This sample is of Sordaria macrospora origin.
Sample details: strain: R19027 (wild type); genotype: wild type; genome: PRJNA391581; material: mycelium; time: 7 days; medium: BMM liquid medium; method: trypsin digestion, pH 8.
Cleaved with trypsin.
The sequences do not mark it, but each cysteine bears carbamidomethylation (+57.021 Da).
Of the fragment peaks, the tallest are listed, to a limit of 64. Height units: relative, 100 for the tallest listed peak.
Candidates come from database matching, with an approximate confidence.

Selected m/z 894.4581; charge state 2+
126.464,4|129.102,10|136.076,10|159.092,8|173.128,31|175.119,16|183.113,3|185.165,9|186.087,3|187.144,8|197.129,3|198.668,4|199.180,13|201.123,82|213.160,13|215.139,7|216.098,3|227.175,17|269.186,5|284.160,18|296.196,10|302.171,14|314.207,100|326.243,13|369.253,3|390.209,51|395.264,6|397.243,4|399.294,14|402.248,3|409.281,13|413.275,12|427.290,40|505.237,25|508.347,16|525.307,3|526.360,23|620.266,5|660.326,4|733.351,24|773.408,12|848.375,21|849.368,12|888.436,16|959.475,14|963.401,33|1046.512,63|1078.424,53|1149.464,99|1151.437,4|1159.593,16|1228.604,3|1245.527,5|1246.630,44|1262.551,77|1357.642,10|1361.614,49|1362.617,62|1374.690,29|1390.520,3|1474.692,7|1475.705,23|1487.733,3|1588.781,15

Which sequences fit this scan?
TVLIVLADDDLDDGSAR, 0.99

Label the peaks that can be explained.
b3 314.207
y11 1149.464
b2 201.123
y12 1262.551
y13 isotope 1362.617
y10 1078.424
y4 390.209
y13 1361.614
b4 427.290
y9 963.401
a2 173.128
y5 505.237
y7 733.351
b5 526.360
y8 848.375
internal LI 227.175
y1 175.119
b5-H2O 508.347
a4 399.294
internal VLI 326.243
internal LI-CO 199.180
b4-H2O 409.281
internal VL 213.160
b3-H2O 296.196
internal VL-CO 185.165
y14 1474.692
y12-NH3 1245.527
y6 620.266
b2-H2O 183.113
internal GSA 216.098

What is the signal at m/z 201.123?
That peak, m/z 201.123, is b2: the first 2 residues (TV), charge 1+.

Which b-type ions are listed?
b2, b3, b4 and b5.

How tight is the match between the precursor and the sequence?
By calculation the m/z is 894.4547, which means an error of +3.8 ppm.

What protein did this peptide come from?
CDC48 protein (SMACR_00109, A0A8S8ZNS3), residues 87 to 103.